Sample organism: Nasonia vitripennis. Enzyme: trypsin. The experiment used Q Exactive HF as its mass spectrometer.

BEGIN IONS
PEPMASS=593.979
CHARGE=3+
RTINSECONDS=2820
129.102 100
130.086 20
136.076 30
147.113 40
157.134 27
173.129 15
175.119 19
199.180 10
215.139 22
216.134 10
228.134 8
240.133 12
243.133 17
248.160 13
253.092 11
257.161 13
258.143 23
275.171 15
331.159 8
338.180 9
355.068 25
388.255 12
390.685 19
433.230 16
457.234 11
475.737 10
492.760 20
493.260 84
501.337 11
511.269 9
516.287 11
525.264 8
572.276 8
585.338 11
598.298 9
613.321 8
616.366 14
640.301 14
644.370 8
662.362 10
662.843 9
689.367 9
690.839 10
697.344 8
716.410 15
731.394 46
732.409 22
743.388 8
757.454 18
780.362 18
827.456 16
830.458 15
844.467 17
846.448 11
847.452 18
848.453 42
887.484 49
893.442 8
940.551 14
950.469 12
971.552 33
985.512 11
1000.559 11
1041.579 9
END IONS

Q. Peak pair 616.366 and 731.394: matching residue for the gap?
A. Peak-to-peak difference 115.028; matches aspartate (D), residue mass 115.027.

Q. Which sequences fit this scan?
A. DNKVHGEIGVDDLIQK - very high, 99%

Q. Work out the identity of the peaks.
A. 147.11 y1, 275.17 y2, 388.26 y3, 501.34 y4, 616.37 y5, 731.39 y6, 830.46 y7, 887.48 y8, 1000.56 y9, 457.23 b4, 780.36 b7, 390.69 b7++, 893.44 b8, 950.47 b9, 475.74 b9++, 525.26 b10++, 640.30 b12++, 129.10 y1-H2O, 130.09 y1-NH3, 257.16 y2-H2O, 258.14 y2-NH3

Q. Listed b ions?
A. b4, b7, b8, b9, b10 and b12.

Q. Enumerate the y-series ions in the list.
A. y1, y2, y3, y4, y5, y6, y7, y8 and y9.

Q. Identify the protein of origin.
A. threonine--tRNA ligase (A0A7M7HFP2), residues 689 to 704 (shared; other genes: 1).

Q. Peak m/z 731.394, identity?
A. What appears at m/z 731.394 is y6, namely the last 6 residues (DDLIQK), charge 1+.